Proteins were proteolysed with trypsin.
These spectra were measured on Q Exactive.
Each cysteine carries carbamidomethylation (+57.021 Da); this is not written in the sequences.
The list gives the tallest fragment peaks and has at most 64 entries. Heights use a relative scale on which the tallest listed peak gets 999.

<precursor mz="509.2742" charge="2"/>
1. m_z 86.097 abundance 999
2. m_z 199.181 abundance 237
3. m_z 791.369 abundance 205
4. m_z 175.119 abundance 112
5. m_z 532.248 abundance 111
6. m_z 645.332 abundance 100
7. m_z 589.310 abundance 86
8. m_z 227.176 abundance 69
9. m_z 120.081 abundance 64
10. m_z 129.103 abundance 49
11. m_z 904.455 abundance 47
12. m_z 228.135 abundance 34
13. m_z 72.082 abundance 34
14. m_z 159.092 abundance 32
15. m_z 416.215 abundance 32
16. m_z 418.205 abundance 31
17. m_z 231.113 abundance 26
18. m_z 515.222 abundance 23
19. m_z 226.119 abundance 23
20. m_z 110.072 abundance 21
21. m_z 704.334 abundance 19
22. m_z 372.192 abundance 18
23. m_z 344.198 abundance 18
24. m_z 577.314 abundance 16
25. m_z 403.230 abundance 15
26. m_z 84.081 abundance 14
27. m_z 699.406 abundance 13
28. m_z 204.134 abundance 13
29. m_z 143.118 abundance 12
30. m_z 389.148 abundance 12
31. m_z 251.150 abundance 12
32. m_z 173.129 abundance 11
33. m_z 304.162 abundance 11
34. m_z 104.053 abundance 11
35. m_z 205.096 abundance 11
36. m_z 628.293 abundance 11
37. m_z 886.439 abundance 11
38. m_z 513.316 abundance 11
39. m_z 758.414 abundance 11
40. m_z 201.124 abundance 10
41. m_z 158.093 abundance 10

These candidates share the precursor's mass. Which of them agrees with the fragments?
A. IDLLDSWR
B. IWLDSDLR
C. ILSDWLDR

Answer: C

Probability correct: 99%
Assigned peaks:
mz,ion
175.119,y(1)
403.230,y(3)
589.310,y(4)
704.334,y(5)
791.369,y(6)
904.455,y(7)
227.176,b(2)
158.093,y(1)-17
886.439,y(7)-18
199.181,a(2)
173.129,LS-28 internal
201.124,LS internal
389.148,SDW internal
86.097,imm L/I
159.092,imm W